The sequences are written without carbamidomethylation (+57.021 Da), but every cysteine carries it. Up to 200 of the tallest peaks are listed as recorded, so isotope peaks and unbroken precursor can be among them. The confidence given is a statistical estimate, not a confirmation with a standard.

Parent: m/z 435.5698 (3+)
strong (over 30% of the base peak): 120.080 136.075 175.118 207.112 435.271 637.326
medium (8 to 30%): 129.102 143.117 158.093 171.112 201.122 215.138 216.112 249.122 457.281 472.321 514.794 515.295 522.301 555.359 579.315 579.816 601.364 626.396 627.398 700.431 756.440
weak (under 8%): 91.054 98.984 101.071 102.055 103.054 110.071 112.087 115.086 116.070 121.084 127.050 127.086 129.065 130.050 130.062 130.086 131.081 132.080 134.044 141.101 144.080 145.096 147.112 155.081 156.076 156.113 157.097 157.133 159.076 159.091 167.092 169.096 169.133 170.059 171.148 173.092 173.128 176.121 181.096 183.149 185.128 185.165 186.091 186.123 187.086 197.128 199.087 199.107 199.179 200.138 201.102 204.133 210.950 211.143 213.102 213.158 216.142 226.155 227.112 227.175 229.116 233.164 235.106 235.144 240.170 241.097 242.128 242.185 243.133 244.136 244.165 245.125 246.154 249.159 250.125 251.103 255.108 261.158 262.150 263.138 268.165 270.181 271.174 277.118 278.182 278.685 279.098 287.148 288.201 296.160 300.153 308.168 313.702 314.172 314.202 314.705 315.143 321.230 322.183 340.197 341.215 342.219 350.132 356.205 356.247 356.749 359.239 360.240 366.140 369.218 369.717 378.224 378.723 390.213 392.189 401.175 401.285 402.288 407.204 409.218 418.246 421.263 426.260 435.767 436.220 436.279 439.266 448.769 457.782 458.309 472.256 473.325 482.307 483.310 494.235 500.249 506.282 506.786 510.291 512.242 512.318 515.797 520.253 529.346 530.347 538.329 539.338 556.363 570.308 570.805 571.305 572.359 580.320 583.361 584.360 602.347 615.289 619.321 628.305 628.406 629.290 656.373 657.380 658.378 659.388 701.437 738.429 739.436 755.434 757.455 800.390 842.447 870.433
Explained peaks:
y1 +R 175.118
y2 +L 288.201
y3 +L 401.285
y4 +Q 529.346
y6 +VE 757.455
y7(2+) +R 457.281
y8(2+) +D 514.794
y9(2+) +E 579.315
b2 +FE 277.118
y1-17 158.093
y2-17 271.174
y4-17 512.318
y7-17(2+) 448.769
y8-17(2+) 506.282
y9-18(2+) 570.308
b8-18(2+) 500.249
a2 249.122
int EDR 401.175
immonium Q 101.071
immonium E 102.055
immonium R-17 112.087
immonium F 120.080
immonium F+i 121.084
y1+i 176.121
a2+i 250.125
y3+i 402.288
y7(2+)+i 457.782
y8-17(2+)+i 506.786
y8(2+)+i 515.295
y8(2+)+2i 515.797
y4+i 530.347
y9-18(2+)+i 570.805
y9-18(2+)+2i 571.305
y9(2+)+i 579.816
y9(2+)+2i 580.320
Sequences that fit:
* FEDRVEQLLR	very strong
Mods: none; Chemical formula: C57H93N17O18; Error: -0.7 ppm; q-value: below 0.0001; Protein's organism: Phaeodactylum tricornutum

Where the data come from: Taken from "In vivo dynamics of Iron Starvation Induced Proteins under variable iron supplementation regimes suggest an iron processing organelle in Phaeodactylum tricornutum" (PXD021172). The biological source of the sample is Phaeodactylum tricornutum. Recorded for this sample: material: cells. Proteolysis was carried out with trypsin. The experiment used Q Exactive Plus as its mass spectrometer.